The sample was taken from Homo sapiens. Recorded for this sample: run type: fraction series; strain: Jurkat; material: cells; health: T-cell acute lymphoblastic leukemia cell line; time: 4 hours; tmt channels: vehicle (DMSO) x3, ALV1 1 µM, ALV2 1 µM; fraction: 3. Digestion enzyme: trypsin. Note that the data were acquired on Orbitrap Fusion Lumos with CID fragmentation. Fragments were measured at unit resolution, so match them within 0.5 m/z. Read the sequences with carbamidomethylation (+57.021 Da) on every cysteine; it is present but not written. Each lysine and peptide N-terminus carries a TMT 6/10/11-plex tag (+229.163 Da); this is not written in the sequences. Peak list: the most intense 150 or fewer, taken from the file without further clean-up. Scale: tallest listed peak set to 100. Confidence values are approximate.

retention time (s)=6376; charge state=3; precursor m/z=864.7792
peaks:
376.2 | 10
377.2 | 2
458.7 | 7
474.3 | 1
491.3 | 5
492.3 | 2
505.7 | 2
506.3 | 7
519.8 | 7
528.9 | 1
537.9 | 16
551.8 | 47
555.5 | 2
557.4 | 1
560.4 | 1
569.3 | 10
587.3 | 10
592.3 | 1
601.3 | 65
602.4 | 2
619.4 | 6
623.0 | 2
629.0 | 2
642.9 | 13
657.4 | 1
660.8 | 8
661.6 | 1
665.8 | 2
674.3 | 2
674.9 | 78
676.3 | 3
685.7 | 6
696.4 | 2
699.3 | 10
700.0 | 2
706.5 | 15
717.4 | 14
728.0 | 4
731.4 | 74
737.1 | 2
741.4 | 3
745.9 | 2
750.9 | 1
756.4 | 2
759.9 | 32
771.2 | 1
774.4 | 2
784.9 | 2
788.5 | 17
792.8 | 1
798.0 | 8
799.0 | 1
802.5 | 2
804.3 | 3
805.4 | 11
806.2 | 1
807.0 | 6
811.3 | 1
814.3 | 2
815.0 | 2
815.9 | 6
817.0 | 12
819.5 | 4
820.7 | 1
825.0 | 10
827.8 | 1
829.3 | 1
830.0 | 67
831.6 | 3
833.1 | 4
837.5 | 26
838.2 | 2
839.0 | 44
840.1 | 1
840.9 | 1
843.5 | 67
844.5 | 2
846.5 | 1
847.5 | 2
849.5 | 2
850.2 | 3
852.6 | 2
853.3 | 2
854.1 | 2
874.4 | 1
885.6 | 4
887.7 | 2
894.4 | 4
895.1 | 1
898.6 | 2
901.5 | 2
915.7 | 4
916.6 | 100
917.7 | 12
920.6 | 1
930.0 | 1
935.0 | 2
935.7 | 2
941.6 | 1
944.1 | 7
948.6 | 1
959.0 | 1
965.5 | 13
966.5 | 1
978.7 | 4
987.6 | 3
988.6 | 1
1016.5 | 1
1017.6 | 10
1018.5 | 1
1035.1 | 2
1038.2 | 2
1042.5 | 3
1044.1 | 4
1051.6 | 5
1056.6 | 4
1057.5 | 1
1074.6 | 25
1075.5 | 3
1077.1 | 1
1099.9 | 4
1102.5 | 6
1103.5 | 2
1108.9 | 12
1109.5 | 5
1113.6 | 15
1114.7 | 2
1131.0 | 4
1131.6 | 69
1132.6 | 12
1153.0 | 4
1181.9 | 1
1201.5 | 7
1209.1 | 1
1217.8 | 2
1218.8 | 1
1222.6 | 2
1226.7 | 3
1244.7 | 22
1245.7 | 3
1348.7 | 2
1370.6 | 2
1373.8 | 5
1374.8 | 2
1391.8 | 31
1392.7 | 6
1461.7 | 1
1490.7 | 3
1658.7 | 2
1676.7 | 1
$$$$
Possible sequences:
* M(ox)EGLECHVFIGGTPLSQDK, probability 0.99
Calculated mass: 2591.3129 Da | Precursor mass error: +1.1 ppm | Cleavages seen: 16 of 18 | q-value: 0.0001 | Source protein: Probable ATP-dependent RNA helicase DDX20 (DDX20, Q9UHI6) | Taxon: Homo sapiens
Peak identities: 916.6 y6, 674.9 b9^2, 731.4 b10^2, 1131.6 y9, 830.0 b13-H2O^2, 601.3 b8^2 or y3-H2O, 551.8 b7^2, 839.0 b13^2, 759.9 b11^2, 1391.8 y11, 1074.6 y8, 1244.7 y10, 788.5 b12^2, 537.9 y8^2, 1113.6 y9-H2O, 706.5 y4, 965.5 b6, 1132.6 y9 iso1, 1108.9 y18^2 or b18^2, 917.7 y6 iso1, 805.4 b5, 376.2 y1, 1017.6 y7, 944.1 b15^2, 1201.5 b8, 506.3 b2, 1102.5 b7, 1392.7 y11 iso1, 619.4 y3, 491.3 y2, 1373.8 y11-H2O, 1051.6 b17^2, 1056.6 y8-H2O, 819.5 y5, 894.4 y14^2, 1044.1 y17^2, 1075.5 y8 iso1, 987.6 b16^2, 676.3 b4, 1245.7 y10 iso1, 623.0 y10^2, 745.9 y12^2, 1348.7 b9, 1114.7 y9-H2O iso1, 492.3 y2 iso1, 1374.8 y11-H2O iso1, 1103.5 b7 iso1, 1057.5 y8-H2O iso1, 966.5 b6 iso1, 1018.5 y7 iso1